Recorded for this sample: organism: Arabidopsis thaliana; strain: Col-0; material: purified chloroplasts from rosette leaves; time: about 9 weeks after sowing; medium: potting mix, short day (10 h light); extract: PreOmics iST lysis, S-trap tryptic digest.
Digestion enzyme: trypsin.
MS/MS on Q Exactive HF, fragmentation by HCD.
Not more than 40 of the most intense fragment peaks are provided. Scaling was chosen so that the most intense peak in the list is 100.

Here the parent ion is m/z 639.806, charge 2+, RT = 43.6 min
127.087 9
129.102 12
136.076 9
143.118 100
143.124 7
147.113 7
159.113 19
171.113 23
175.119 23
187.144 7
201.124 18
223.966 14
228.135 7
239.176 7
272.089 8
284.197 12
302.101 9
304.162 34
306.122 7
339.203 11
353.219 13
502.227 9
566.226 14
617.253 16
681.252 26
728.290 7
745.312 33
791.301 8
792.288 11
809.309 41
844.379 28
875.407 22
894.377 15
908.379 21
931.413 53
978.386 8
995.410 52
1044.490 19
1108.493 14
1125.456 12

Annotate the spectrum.
  175.119 y1
  304.162 y2
  566.226 y4
  681.252 y5
  809.309 y6
  908.379 y7
  995.410 y8
  1108.493 y9
  171.113 b2
  284.197 b3
  502.227 y4-64
  617.253 y5-64
  745.312 y6-64
  791.301 y6-18
  792.288 y6-17
  844.379 y7-64
  931.413 y8-64
  978.386 y8-17
  353.219 b4-18
  143.118 a2
  201.124 LS internal
  228.135 VQ internal

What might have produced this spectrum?
GILSVQDM[Oxidation]DER [high]

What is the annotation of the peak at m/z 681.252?
For m/z 681.252, the assignment is y5: the last 5 residues (DMDER), charge 1+.

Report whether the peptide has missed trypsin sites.
It has none.